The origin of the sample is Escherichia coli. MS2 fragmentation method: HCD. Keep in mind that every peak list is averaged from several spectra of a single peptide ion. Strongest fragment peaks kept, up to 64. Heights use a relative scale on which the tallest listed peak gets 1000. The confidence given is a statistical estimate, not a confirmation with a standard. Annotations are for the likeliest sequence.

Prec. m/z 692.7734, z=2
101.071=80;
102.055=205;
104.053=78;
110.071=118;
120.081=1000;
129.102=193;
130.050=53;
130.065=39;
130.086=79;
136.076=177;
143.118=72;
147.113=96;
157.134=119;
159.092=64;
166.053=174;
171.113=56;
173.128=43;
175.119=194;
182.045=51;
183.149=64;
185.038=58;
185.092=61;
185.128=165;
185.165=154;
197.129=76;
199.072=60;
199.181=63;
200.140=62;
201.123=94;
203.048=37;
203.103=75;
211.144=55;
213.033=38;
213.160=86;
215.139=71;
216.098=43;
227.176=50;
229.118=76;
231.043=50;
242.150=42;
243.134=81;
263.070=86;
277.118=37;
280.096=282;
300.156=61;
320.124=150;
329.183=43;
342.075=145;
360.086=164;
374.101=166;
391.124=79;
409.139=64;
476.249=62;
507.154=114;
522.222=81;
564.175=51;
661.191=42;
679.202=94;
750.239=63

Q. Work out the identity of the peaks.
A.
102.06 → immonium E
104.05 → immonium M
120.08 → immonium F
157.13 → AI-CO internal
166.05 → y1
185.13 → AI internal
199.18 → II-CO internal
203.05 → a2
213.03 → b2-H2O
215.14 → IE-CO internal
216.10 → y2-CH4SO
227.18 → II internal
231.04 → b2
243.13 → IE internal
263.07 → y2-NH3
277.12 → EF internal
280.10 → y2
300.16 → DAI internal
320.12 → FGD internal
342.08 → b3-H2O
360.09 → b3
391.12 → y3-H2O
409.14 → y3
507.15 → b4
522.22 → y4
564.18 → b5
661.19 → b6-H2O
679.20 → b6
750.24 → b7

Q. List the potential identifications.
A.
#1 C[Pyro-carbamidomethyl]SEFGDAIIENM[Oxidation] [99%]

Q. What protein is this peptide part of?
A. Isocitrate dehydrogenase [NADP] (icd, P08200), residues 405 to 416.

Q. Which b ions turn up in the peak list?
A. b2, b3, b4, b5, b6 and b7.